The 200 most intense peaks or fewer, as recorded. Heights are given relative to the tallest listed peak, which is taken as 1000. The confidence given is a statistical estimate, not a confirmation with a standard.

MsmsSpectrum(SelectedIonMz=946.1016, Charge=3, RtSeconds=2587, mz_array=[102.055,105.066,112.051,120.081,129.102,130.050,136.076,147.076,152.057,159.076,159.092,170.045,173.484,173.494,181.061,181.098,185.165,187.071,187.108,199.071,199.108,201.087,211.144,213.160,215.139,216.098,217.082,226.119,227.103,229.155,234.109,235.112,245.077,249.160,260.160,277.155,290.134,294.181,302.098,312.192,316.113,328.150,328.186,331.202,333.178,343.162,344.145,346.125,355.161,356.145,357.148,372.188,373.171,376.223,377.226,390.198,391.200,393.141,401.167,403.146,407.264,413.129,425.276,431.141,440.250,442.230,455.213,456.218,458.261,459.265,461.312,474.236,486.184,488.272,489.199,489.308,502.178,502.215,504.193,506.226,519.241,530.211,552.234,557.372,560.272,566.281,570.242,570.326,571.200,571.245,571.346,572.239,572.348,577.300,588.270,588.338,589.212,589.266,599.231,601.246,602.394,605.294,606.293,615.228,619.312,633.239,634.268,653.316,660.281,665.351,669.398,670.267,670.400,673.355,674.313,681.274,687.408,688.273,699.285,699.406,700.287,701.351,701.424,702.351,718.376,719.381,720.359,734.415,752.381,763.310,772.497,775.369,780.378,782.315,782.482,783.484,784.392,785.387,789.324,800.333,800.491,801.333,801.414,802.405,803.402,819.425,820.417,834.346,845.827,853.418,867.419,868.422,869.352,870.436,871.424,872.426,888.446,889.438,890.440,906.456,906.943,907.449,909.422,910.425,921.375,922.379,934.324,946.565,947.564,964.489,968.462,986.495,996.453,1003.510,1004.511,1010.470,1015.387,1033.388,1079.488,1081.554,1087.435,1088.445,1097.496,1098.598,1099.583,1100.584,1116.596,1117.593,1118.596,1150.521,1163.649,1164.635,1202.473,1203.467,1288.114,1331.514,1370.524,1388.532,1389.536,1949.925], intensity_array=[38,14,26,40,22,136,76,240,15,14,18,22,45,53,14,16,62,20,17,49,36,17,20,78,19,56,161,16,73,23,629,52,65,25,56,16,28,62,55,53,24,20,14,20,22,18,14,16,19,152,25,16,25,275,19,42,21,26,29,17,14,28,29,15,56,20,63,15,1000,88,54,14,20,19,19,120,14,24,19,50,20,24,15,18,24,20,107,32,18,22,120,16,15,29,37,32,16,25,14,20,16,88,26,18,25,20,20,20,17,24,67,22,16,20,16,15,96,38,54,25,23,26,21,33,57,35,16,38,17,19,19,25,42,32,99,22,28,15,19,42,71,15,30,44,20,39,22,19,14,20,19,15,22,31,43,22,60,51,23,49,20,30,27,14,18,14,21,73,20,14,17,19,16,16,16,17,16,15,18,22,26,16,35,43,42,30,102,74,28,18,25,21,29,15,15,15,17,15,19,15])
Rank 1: VLDNYLTSPLPEEVDETSAEDEGVSQ
Match confidence: very likely
PTMs: none
Calculated mass: 2835.2822 Da
Precursor mass error: +0.3 ppm
Explained intensity: 40%
Bond coverage: 18 of 25
Protein's organism: Homo sapiens
Residues the ladder does not order: V1-L2, P11-T17
Ion assignments:
- 102.055: Imm-E
- 130.050: y1-NH3
- 136.076: Imm-Y
- 147.076: y1
- 185.165: a2
- 213.160: b2
- 216.098: y2-H2O
- 217.082: y2-NH3
- 234.109: y2
- 235.112: y2 isotope
- 302.098: internal-DEG
- 316.113: internal-AED
- 328.186: b3
- 333.178: y3
- 343.162: internal-LDN
- 344.145: internal-EVD
- 346.125: internal-DET
- 356.145: internal-PEE
- 357.148: internal-PEE isotope
- 372.188: y4-H2O
- 373.171: y4-NH3
- 390.198: y4
- 391.200: internal-NYL
- 393.141: internal-DNY
- 401.167: internal-DEGV
- 403.146: internal-SAED
- 431.141: internal-EDEG
- 442.230: b4
- 455.213: internal-PEEV
- 456.218: internal-PEEV isotope
- 502.215: y5-NH3
- 506.226: internal-LDNY
- 519.241: y5
- 566.281: internal-PLPEE
- 570.242: internal-PEEVD
- 571.245: internal-PEEVD isotope
- 577.300: a5
- 588.270: b5-NH3
- 605.294: b5
- 606.293: b5 isotope
- 634.268: y6
- 665.351: internal-PLPEEV
- 699.285: internal-PEEVDE
- 700.287: internal-PEEVDE isotope
- 701.351: b6-NH3
- 718.376: b6
- 719.381: b6 isotope
- 763.310: y7
- 801.414: b7-H2O
- 802.405: b7-NH3
- 803.402: b7-NH3 isotope
- 819.425: b7
- 834.346: y8
- 888.446: b8-H2O
- 889.438: b8-NH3
- 890.440: b8-NH3 isotope
- 906.456: b8
- 921.375: y9
- 922.379: y9 isotope
- 1003.510: b9
- 1004.511: b9 isotope
- 1116.596: b10
- 1117.593: b10 isotope
- 1118.596: b10 2nd isotope

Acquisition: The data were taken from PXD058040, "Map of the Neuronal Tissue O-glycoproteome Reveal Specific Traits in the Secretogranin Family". Species of origin: Homo sapiens. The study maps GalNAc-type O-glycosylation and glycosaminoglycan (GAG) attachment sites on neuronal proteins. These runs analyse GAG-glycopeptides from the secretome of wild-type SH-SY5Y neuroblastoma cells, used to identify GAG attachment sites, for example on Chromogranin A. Conditions of this sample: strain: SH-SY5Y; material: conditioned culture medium (secretome); genotype: wild type; medium: serum-free RPMI. Enzyme used for proteolysis: trypsin. Instrument = Orbitrap Fusion; fragmentation = HCD.